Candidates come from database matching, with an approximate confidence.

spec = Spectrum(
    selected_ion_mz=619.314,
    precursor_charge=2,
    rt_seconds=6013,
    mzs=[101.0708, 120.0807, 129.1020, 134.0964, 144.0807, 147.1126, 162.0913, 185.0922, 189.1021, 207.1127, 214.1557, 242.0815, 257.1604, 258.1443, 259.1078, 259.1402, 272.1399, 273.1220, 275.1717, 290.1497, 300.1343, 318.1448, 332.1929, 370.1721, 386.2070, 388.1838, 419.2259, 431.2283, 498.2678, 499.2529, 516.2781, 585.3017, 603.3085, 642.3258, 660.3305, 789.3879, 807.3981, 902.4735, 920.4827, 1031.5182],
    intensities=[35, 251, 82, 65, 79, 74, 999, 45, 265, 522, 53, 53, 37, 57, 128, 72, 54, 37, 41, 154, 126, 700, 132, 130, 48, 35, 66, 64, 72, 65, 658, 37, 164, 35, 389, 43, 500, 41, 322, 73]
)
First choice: [Acetyl]-FQLFGSPSGQK
ID confidence: confident
PTMs: acetylation on the N-terminus
Molecular formula: C57H84N14O17
Theoretical neutral mass: 1236.6139 Da
Share of listed intensity explained: 79%
Cleavages seen: 9 of 10
Annotation: {"y1 +K": 147.1126, "y2 +Q": 275.1717, "y3 +G": 332.1929, "y4 +S": 419.2259, "y5 +P": 516.2781, "y6 +S": 603.3085, "y7 +G": 660.3305, "y8 +F": 807.3981, "y9 +L": 920.4827, "b2 +[Acetyl]-FQ": 318.1448, "b3 +L": 431.2283, "y1-H2O": 129.1020, "y2-H2O": 257.1604, "y2-NH3": 258.1443, "y5-H2O": 498.2678, "y5-NH3": 499.2529, "y6-H2O": 585.3017, "y7-H2O": 642.3258, "y8-H2O": 789.3879, "y9-H2O": 902.4735, "y10-NH3": 1031.5182, "b2-H2O": 300.1343, "a1": 162.0913, "a2": 290.1497, "internal-SP": 185.0922, "internal-PSGQ": 370.1721, "Imm-Q": 101.0708, "Imm-F": 120.0807}

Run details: Organism: Homo sapiens. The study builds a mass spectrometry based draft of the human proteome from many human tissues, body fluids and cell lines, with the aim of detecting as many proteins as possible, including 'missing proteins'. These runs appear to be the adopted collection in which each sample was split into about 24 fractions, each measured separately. Protease: trypsin. MS2 fragmentation method: HCD.